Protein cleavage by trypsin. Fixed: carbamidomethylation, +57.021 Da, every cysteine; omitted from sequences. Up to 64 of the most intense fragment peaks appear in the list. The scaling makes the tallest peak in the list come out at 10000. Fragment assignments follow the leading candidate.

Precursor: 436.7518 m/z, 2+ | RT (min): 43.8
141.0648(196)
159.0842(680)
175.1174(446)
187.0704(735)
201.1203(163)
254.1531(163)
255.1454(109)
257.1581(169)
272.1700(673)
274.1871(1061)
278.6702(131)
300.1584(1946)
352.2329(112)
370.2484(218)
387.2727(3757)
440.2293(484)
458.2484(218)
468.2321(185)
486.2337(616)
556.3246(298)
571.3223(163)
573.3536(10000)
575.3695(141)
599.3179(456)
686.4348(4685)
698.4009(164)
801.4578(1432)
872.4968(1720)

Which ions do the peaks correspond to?
- 175.1174: y1
- 274.1871: y2
- 387.2727: y3
- 573.3536: y4
- 686.4348: y5
- 801.4578: y6
- 187.0704: b2
- 300.1584: b3
- 486.2337: b4
- 599.3179: b5
- 698.4009: b6
- 257.1581: y2-NH3
- 370.2484: y3-NH3
- 556.3246: y4-NH3
- 278.6702: y4-NH3^2+
- 468.2321: b4-H2O
- 571.3223: a5
- 872.4968: p

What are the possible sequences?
{"ADIWLVR": "99%"}

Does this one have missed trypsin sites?
None were missed.

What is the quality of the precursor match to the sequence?
Calculated m/z 436.7531 implies an error of -2.9 ppm.

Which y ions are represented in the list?
y1, y2, y3, y4, y5 and y6.